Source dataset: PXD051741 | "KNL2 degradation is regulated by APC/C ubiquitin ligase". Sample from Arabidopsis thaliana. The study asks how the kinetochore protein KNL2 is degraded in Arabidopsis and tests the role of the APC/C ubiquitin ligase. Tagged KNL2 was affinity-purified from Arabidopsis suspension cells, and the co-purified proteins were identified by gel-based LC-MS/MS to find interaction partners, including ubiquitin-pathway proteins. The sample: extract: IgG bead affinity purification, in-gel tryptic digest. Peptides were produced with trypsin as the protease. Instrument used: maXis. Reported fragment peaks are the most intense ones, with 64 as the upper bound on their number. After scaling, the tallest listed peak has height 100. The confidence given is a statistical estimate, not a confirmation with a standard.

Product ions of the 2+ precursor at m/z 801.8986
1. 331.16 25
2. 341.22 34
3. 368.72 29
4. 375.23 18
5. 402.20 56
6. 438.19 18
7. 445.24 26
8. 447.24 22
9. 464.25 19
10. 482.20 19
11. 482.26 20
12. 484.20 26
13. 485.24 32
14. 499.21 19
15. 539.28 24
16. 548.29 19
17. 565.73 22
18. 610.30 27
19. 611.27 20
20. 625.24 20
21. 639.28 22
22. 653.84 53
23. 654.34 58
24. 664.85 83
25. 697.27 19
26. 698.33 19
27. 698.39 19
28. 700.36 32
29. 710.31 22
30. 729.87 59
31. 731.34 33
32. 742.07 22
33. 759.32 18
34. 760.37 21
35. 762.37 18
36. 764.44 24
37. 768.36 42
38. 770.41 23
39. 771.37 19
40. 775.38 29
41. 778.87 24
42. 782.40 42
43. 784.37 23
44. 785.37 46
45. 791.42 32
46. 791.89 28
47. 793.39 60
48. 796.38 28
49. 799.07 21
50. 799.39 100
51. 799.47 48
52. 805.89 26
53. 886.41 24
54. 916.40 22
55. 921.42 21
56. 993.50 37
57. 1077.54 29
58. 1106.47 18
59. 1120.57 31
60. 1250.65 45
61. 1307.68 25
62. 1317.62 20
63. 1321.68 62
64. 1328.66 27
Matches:
1) GSHAEKDNELFSLR - 0.99
Molecular formula: C68H107N21O24
Precursor error: +1.8 ppm
Share of listed intensity explained: 18%
Bonds covered: 7 of 13
Measured neutral mass: 1601.783 Da
Residues the ladder does not order: G1-S2, D7-N8, E9-F11, S12-R14
Annotation:
1321.68 → y(11)
793.39 → p-NH3²⁺
729.87 → y(12)²⁺
1250.65 → y(10)
993.50 → y(8)
610.30 → b(6)
764.44 → y(6)
482.20 → b(5)
375.23 → y(3)